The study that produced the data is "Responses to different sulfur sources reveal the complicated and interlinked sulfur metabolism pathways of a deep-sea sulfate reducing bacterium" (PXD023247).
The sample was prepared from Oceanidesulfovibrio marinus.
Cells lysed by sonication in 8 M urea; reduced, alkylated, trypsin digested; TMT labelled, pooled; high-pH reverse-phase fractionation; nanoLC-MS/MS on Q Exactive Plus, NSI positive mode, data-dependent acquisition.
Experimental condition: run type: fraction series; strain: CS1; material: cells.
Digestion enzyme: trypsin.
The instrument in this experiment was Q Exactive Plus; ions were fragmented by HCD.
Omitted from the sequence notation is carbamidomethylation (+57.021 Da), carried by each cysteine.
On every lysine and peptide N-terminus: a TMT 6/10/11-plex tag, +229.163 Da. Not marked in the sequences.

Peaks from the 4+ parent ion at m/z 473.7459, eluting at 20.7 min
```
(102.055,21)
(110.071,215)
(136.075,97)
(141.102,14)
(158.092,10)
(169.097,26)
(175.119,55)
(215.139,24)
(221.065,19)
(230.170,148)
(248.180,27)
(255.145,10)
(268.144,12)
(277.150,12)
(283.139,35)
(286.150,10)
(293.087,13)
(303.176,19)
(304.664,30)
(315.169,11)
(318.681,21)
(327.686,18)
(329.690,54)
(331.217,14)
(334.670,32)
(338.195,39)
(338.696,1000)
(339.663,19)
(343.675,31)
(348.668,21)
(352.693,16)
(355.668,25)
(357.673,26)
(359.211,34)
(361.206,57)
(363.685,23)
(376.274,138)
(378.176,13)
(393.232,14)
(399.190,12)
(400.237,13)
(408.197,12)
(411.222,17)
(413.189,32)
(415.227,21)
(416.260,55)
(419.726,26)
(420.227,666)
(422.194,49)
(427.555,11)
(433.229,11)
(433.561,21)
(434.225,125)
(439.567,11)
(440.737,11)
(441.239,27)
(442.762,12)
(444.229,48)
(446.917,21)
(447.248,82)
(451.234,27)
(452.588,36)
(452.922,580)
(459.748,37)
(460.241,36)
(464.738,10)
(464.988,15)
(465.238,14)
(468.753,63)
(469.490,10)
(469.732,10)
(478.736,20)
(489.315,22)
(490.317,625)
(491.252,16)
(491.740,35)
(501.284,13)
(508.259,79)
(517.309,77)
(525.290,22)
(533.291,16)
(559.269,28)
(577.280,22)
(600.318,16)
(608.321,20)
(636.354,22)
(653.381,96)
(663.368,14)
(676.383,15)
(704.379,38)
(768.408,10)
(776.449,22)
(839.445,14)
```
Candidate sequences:
  EW[Dioxidation]HELPANHTLQR	90%
Modified residues: dioxidation on W2
Formula: C80[13C]4H127N24[15N]O25
Calculated monoisotopic mass: 1890.9539 Da
Precursor error: +0.3 ppm
Bond coverage: 12 of 12
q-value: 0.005
Source protein: Formate dehydrogenase (DQK91_15335, A0A6P1ZEJ8)
Position in protein: 24-36
Measured neutral mass: 1890.954 Da
Fragment ions: Imm-E at 102.055, Imm-H at 110.071, y1-NH3 at 158.092, y1 at 175.119, tag ion at 230.170, int PAN at 283.139, y2-NH3 at 286.150, y2 at 303.176, y5-H2O²⁺ at 318.681, y5²⁺ at 327.686, a1 at 331.217, b3-H2O²⁺ at 348.668, b3²⁺ at 357.673, b1 at 359.211, y7-H2O²⁺ at 411.222, b4-H2O²⁺ at 413.189, y3 at 416.260, y7²⁺ at 420.227, b4²⁺ at 422.194, y8-H2O²⁺ at 459.748, y8-NH3²⁺ at 460.241, y8²⁺ at 468.753, p-NH3⁴⁺ at 469.490, b5-H2O²⁺ at 469.732, b5²⁺ at 478.736, y4 at 517.309, y9²⁺ at 525.290, b2-H2O at 559.269, b2 at 577.280, y5-H2O at 636.354, y6 at 768.408, y7 at 839.445